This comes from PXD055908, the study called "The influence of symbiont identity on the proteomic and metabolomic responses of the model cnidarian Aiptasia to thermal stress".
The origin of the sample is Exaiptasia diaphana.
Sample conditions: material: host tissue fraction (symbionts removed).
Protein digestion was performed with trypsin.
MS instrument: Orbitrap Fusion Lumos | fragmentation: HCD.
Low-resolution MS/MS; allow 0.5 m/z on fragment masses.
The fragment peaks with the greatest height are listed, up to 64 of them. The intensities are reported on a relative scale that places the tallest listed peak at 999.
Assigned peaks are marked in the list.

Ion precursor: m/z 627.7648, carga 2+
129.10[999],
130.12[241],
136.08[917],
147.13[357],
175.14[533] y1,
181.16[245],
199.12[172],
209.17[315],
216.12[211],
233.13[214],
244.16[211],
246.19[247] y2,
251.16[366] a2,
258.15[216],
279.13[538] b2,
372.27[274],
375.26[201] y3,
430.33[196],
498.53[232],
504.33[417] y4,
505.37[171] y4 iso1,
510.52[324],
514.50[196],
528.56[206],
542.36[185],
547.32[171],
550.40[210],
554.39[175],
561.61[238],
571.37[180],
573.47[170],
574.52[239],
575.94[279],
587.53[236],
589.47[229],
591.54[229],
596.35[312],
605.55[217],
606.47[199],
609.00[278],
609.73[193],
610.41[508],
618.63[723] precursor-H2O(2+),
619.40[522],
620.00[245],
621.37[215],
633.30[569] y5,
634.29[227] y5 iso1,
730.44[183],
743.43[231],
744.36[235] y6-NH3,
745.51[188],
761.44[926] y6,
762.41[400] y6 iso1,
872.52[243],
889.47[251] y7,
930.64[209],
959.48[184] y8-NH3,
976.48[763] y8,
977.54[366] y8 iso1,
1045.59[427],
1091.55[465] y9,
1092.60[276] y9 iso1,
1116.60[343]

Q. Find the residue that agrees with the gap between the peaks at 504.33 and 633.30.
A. Here the gap is 128.97, a match for glutamate (E) with its residue mass of 129.04.

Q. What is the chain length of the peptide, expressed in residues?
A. The peptide has 10 residues.

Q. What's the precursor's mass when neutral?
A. 1253.515 Da, i.e. (m/z − 1.00728) × 2.

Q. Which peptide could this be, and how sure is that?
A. YDSQQEEEAR
Chance of being right: 99%